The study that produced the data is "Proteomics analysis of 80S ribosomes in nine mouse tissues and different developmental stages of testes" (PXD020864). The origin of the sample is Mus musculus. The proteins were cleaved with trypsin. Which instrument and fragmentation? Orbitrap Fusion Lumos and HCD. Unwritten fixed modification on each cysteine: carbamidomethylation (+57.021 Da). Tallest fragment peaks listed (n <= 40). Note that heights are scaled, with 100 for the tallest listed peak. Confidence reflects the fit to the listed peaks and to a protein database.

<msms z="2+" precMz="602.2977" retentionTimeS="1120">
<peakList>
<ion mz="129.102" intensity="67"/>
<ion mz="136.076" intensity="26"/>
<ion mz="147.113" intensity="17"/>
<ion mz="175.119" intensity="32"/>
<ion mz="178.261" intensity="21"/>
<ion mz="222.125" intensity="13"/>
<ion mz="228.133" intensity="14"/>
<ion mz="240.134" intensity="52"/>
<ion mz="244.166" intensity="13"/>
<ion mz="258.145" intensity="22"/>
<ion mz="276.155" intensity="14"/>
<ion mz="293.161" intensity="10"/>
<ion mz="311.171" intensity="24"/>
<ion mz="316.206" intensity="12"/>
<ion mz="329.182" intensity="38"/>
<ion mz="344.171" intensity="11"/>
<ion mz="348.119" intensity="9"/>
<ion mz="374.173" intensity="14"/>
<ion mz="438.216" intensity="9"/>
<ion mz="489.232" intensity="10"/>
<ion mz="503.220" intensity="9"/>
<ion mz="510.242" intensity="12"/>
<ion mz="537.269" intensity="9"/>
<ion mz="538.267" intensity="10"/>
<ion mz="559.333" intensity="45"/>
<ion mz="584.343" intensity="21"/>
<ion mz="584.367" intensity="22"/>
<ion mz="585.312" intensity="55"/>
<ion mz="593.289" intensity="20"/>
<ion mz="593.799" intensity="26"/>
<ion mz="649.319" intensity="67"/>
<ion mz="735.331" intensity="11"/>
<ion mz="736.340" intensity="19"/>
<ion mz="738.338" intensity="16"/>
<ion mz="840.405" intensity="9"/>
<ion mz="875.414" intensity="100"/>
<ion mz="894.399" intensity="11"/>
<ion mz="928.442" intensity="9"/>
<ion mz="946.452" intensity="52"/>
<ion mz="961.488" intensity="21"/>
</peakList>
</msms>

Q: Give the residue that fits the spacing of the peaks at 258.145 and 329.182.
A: gap=71.037; residue=alanine (A); residue mass=71.037

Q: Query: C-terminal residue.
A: Residue: lysine (K).

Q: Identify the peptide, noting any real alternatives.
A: EKAPEPFEEK, near certain, 99%

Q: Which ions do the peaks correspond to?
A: 147.11 [y1], 276.16 [y2], 649.32 [y5], 875.41 [y7], 438.22 [y7++], 946.45 [y8], 258.15 [b2], 329.18 [b3], 928.44 [b8], 129.10 [y1-H2O], 240.13 [b2-H2O], 311.17 [b3-H2O], 537.27 [b5-H2O], 593.29 [precursor-H2O++], 374.17 [int. EPF]

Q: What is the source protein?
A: Large ribosomal subunit protein uL2m (Mrpl2, Q9D773), residues 117 to 126.

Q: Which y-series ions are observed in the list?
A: y1, y2, y5, y7 and y8.

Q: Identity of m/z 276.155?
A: m/z 276.155 represents y2, namely the last 2 residues (EK), charge 1+.

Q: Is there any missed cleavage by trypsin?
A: Count: 1. Location: after K2.